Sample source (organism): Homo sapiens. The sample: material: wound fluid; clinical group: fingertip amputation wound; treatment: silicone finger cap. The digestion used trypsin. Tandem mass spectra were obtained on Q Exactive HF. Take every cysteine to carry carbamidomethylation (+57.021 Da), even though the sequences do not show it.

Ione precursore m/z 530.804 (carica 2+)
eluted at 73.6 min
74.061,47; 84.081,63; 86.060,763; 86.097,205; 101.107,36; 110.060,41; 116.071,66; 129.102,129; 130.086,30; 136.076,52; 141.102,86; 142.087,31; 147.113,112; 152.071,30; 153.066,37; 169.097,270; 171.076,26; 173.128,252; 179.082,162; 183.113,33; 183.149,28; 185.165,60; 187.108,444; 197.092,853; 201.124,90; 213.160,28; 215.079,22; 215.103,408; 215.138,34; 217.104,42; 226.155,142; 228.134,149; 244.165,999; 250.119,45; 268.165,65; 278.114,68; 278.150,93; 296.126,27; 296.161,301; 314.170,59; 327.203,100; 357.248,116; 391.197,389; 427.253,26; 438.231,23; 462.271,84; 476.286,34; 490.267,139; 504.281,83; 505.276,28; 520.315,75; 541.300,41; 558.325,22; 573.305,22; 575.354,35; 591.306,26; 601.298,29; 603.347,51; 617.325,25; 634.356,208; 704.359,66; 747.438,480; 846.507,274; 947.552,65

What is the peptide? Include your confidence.
(ac)-ATVLNYLPK [90%]

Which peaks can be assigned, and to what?
Imm-T 74.061 | Imm-K-17 84.081 | a1 86.060 | Imm-L/I 86.097 | Imm-K 101.107 | y1-18 129.102 | y1-17 130.086 | Imm-Y 136.076 | y1 147.113 | TV-28 internal 173.128 | TV-18 internal 183.113 | VL-28 internal 185.165 | a2 187.108 | b2-18 197.092 | TV internal 201.124 | VL internal 213.160 | b2 215.103 | y2-18 226.155 | LN internal 228.134 | y2 244.165 | NY-28 internal 250.119 | NY internal 278.114 | b3-18 296.161 | b3 314.170 | VLN internal 327.203 | y3 357.248 | LNY internal 391.197 | b4 427.253 | VLNY internal 490.267 | LNYL internal 504.281 | y4 520.315 | b5 541.300 | y5-17 617.325 | y5 634.356 | b6 704.359 | y6 747.438 | y7 846.507 | y8 947.552

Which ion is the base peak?
Ion: y2. m/z: 244.165. Corresponds to the last 2 residues (PK), charge 1+.

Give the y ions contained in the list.
y1, y2, y3, y4, y5, y6, y7 and y8.

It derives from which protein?
Pregnancy zone protein (PZP, P20742), residues 818 to 826; the same sequence is also encoded elsewhere (other genes: 2).

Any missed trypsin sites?
Missed sites: 0.